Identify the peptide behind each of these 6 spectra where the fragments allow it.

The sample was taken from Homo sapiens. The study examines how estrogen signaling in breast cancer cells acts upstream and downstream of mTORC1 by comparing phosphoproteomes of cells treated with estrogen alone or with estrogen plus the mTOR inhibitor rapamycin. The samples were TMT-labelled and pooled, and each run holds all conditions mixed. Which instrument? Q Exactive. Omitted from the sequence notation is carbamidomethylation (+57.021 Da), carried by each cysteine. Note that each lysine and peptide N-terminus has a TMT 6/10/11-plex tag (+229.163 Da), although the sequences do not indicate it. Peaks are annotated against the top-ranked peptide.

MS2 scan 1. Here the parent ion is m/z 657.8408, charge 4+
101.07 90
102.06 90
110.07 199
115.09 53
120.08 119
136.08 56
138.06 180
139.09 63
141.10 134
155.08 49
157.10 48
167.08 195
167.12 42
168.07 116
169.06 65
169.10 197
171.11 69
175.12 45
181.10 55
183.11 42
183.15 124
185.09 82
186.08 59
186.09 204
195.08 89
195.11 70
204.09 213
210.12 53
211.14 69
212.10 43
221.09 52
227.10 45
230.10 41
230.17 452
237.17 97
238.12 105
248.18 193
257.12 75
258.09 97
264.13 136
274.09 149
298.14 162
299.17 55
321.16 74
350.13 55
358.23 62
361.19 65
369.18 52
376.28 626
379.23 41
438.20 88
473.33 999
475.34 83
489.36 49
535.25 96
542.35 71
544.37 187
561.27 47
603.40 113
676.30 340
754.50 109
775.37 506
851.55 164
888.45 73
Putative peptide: none found
Precursor neutral mass: 2627.334 Da

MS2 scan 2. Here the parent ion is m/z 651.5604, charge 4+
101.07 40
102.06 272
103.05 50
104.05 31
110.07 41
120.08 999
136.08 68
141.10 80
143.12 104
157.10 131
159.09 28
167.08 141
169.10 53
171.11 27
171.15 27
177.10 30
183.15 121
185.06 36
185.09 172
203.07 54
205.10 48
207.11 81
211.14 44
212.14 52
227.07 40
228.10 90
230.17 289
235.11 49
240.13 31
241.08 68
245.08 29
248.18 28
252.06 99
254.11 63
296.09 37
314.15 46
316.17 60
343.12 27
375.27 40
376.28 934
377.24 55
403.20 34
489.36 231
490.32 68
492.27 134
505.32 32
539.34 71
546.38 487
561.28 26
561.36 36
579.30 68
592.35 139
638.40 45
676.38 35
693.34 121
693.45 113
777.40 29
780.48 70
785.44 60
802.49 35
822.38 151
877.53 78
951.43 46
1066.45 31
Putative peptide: unassigned
Precursor neutral mass: 2602.212 Da

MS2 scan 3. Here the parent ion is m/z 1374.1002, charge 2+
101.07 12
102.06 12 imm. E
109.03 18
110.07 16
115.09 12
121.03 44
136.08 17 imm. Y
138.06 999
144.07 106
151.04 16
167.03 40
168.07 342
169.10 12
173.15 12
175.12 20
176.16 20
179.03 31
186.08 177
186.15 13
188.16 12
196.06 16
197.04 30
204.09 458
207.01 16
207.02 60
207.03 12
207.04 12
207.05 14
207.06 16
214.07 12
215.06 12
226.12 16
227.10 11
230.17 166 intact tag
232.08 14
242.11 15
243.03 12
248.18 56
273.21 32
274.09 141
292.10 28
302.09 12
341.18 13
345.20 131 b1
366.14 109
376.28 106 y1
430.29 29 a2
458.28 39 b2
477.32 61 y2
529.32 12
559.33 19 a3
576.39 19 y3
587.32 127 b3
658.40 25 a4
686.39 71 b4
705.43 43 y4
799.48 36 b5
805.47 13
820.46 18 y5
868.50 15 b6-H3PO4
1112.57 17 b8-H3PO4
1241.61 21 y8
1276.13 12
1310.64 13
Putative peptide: DIEVLS[Phospho]EDT[Phospho]DYEEDEVTK
Probability: 0.98
Calculated mass: 2746.1805 Da
Mass error: +2.0 ppm
Matched intensity: 24%
Precursor neutral mass: 2746.186 Da

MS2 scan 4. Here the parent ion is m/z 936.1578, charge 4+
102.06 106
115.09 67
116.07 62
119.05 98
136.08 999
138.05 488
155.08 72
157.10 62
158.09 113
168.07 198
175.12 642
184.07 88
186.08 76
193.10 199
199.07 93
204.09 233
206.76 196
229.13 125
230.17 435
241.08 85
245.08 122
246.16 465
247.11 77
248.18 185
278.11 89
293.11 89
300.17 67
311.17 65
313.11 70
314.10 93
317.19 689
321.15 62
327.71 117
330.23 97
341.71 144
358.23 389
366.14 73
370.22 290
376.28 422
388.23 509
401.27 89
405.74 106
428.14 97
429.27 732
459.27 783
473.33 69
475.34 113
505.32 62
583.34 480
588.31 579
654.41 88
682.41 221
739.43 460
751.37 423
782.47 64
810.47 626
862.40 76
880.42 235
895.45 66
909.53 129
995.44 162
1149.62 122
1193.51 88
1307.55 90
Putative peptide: unknown
Precursor neutral mass: 3740.602 Da

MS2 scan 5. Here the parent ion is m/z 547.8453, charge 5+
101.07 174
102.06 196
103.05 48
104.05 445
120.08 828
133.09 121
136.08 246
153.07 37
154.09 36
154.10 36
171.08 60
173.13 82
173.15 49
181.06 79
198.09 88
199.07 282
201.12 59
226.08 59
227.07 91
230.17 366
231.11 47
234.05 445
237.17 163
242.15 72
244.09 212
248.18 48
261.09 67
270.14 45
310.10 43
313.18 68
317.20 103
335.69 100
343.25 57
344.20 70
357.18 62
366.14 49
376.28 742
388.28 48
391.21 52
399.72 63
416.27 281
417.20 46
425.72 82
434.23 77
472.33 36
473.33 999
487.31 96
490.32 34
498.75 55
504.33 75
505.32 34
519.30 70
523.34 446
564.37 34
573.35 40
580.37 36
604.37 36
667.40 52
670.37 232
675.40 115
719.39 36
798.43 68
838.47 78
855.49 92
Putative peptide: unidentified
Precursor neutral mass: 2734.190 Da

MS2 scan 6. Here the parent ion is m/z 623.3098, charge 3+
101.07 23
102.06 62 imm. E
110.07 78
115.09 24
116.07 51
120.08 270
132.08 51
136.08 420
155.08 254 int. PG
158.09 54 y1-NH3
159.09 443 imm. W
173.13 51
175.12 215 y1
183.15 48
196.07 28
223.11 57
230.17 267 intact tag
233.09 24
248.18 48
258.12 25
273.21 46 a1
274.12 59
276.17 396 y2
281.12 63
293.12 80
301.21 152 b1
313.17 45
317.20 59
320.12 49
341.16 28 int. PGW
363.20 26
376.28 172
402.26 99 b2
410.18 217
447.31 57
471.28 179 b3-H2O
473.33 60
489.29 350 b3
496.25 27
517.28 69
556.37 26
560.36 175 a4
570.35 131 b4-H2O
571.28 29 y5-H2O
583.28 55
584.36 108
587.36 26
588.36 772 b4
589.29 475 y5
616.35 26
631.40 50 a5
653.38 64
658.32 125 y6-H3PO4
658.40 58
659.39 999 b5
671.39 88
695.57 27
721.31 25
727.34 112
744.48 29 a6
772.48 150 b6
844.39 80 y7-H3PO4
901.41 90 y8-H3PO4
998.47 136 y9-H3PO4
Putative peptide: ATSVALPGWS[Phospho]PSETR
Probability: 0.99
Calculated mass: 1866.9080 Da
Mass error: -0.2 ppm
Matched intensity: 67%
Precursor neutral mass: 1866.908 Da